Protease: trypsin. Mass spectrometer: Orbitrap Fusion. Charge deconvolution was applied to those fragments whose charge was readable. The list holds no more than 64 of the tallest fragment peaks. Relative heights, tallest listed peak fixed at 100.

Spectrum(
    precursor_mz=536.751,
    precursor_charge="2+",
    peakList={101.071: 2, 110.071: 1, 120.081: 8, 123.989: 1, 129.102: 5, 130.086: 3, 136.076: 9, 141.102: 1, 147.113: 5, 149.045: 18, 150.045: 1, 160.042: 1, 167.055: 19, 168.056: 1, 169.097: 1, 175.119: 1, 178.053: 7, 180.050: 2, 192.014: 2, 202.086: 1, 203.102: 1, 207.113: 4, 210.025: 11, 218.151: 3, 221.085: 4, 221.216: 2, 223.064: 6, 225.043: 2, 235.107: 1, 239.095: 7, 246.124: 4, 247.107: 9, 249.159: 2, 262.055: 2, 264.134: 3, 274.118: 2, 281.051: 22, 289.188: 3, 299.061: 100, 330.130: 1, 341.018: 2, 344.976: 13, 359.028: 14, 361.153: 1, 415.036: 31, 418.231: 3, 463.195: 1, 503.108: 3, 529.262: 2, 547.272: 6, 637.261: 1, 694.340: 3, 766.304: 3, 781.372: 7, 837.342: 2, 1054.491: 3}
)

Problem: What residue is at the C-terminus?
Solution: K, that is, lysine.

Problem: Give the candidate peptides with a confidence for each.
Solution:
* QYSFEEAAK (firm, 99%)

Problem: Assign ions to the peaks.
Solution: 101.071 -> a1+, 120.081 -> imm(F), 129.102 -> y1-H2O+, 130.086 -> y1-NH3+, 136.076 -> imm(Y), 147.113 -> y1+, 218.151 -> y2+, 264.134 -> a2+, 274.118 -> b2-H2O+, 289.188 -> y3+, 361.153 -> b3-H2O+, 418.231 -> y4+, 529.262 -> y5-H2O+, 547.272 -> y5+, 637.261 -> b5-H2O+, 694.340 -> y6+, 766.304 -> b6-H2O+, 781.372 -> y7+, 837.342 -> b7-H2O+

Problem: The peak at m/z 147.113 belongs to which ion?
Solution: The m/z 147.113 peak is y1+, meaning the last residue (K), charge 1+.